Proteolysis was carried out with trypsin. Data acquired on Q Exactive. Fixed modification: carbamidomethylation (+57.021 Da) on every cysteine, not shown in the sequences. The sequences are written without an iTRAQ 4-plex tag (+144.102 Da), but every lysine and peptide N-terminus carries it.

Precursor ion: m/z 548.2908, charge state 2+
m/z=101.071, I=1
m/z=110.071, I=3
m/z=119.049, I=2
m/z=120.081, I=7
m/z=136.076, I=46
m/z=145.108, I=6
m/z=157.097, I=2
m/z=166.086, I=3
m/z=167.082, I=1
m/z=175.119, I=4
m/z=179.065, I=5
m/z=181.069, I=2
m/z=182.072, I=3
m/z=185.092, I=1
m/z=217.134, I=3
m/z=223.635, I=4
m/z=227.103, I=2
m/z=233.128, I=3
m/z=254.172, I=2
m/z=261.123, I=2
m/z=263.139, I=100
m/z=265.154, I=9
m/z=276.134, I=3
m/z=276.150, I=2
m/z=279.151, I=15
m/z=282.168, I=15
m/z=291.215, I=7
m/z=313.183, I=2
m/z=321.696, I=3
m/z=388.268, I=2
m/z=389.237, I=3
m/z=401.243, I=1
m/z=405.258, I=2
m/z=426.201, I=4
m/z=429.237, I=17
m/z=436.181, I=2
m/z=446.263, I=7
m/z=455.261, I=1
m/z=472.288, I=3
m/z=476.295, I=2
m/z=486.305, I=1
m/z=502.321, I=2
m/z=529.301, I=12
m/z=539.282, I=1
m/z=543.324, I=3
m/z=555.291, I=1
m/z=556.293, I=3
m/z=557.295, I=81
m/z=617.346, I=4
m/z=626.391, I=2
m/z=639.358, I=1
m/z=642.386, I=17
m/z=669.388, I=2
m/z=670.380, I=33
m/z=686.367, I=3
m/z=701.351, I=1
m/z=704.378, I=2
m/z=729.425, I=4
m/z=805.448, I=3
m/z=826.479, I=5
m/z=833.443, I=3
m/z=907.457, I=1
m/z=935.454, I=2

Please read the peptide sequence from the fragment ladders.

From precursor m/z 548.2908 and charge 2+, the neutral mass comes to 1094.567 Da.

In the y series, reading runs from the C-terminus and begins at water plus a proton (19.018):
y1 166.086: +147.068 = F
y2 263.139: +97.053 = P
y3 426.201: +163.062 = Y
y4 539.282: +113.081 = L/I
From: last y ion; to: whole peptide (MH+); difference: 556.29 = unidentified residues

b ladder, starting at 1.007 for a proton, read from the N-terminus:
b1 282.168: +281.161 = H with the terminal +144.10
b2 429.237: +147.069 = F
b3 557.295: +128.058 = Q
b4 670.380: +113.085 = L/I
b5 833.443: +163.063 = Y
Spacing between the final b ion and MH+ minus water: 244.12 = a gap that fits F + P, or L/I + M (order open)

HFQIYPF matches; calculated mass 1094.567 Da. The mass differences alone cannot distinguish L from I.

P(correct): 95%
Annotated peaks:
mz,ion
101.07,Q immonium
110.07,H immonium
120.08,F immonium
136.08,Y immonium
145.11,tag ion
166.09,y1
233.13,YP-28 internal
254.17,a1
261.12,YP internal
263.14,y2
276.13,FQ internal
282.17,b1
401.24,a2
426.20,y3
429.24,b2
529.30,a3
539.28,y4
557.30,b3
642.39,a4
670.38,b4
805.45,a5
833.44,b5